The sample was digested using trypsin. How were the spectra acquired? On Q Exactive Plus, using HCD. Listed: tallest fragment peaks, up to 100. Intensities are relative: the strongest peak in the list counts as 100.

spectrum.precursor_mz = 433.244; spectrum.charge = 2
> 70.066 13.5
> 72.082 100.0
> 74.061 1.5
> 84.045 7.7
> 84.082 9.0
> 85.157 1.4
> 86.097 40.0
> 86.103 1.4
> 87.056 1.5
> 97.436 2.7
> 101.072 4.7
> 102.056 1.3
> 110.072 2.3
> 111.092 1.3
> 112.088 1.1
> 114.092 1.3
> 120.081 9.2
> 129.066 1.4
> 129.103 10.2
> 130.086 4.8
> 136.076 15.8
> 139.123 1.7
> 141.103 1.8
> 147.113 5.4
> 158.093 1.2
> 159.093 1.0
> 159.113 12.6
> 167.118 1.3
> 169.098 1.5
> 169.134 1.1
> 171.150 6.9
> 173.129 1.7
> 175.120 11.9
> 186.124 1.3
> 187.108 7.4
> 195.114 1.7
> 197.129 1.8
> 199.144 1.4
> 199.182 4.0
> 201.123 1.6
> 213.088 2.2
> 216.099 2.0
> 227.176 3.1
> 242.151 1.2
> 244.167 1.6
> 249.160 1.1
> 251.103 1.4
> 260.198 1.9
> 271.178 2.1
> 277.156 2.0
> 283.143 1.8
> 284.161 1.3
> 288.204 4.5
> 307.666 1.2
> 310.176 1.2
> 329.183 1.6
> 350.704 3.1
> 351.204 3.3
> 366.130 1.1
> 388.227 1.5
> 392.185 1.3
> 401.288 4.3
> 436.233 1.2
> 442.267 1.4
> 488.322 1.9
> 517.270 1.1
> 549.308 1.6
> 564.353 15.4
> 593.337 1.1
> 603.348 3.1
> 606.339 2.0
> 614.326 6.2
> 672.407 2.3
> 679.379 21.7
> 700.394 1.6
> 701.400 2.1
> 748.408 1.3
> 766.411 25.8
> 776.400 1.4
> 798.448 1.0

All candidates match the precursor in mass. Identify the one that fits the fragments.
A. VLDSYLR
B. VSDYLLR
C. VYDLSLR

Option: B; peptide: VSDYLLR.

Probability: 99%
Annotation:
ion	m/z
imm(V)	72.082
imm(L/I)	86.097
imm(R-NH3)	112.088
imm(Y)	136.076
y1-NH3	158.093
a2	159.113
b2-H2O	169.098
y1	175.120
b2	187.108
int LL-CO	199.182
int LL	227.176
int YL-CO	249.160
y2-NH3	271.178
int YL	277.156
y2	288.204
int SDY	366.130
int DYL	392.185
y3	401.288
y4	564.353
y5	679.379
y6-H2O	748.408
y6	766.411